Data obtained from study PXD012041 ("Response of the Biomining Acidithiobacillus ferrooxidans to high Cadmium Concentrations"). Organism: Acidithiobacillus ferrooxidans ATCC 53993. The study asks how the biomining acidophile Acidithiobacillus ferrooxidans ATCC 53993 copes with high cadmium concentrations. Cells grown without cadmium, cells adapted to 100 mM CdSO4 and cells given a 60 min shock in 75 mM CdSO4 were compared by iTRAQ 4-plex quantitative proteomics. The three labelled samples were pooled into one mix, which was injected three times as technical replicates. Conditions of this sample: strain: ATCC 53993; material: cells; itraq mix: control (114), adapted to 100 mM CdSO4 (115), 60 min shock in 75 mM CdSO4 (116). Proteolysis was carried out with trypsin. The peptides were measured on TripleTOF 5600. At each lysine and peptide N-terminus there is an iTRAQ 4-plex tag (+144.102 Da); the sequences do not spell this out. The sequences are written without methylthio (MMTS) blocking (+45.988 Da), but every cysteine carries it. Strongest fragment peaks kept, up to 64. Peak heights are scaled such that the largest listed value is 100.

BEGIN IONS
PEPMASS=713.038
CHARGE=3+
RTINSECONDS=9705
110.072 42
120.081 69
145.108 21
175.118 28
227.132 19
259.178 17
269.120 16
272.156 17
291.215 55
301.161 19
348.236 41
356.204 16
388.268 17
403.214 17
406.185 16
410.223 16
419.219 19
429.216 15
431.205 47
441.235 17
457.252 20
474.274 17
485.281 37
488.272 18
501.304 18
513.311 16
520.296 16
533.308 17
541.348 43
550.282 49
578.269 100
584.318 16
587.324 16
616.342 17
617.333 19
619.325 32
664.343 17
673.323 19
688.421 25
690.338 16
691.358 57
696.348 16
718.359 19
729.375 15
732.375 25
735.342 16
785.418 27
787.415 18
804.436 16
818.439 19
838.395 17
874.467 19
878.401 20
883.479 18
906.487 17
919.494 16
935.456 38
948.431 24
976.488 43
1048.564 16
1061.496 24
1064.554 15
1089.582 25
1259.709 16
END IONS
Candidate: DGNFLLDGLLGFDMHGK
Conf.: very strong
Calculated monoisotopic mass: 2136.0917 Da
Intensity explained: 36%
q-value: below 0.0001
Source protein: 2-hydroxyacid dehydrogenase (DN052_12005, A0A2W1K2T7)
Taxon: Acidithiobacillus ferrooxidans
Assigned peaks: 578.269 (b4), 120.081 (immonium F), 691.358 (b5), 291.215 (y1), 431.205 (b3), 976.488 (b8), 110.072 (immonium H), 348.236 (y2), 935.456 (y7), 1089.582 (b9), 787.415 (b6-NH3), 616.342 (y4), 804.436 (b6)